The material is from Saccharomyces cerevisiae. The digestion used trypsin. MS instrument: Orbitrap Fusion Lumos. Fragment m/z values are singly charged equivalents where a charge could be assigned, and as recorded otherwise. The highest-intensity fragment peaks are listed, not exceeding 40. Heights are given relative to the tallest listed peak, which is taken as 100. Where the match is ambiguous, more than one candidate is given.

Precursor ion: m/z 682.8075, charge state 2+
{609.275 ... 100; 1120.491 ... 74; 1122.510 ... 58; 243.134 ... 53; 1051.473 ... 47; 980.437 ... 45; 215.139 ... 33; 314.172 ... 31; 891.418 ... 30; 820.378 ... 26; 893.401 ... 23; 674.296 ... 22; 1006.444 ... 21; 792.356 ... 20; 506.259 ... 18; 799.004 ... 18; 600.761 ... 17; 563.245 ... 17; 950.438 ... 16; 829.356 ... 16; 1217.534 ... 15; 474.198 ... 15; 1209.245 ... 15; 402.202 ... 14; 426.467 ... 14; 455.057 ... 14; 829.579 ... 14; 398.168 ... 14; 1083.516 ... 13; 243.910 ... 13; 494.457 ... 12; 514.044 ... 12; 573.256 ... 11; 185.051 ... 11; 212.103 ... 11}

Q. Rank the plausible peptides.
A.
#1 FPNDANAESASNK | 99%

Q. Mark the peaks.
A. 212.103 internal PN, 398.168 internal PNDA, 402.202 y4-NH3, 474.198 b4, 506.259 y5, 600.761 y12-NH3 2+, 609.275 y12 2+, 674.296 p-NH3 2+, 820.378 y8, 891.418 y9, 1006.444 y10, 1120.491 y11, 1217.534 y12

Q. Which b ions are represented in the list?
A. b4.

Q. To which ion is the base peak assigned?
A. m/z 609.275 represents y12 2+, namely the last 12 residues (PNDANAESASNK), charge 2+.

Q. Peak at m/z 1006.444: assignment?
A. The ion observed at m/z 1006.444 is y10. It represents the last 10 residues (DANAESASNK), charge 1+.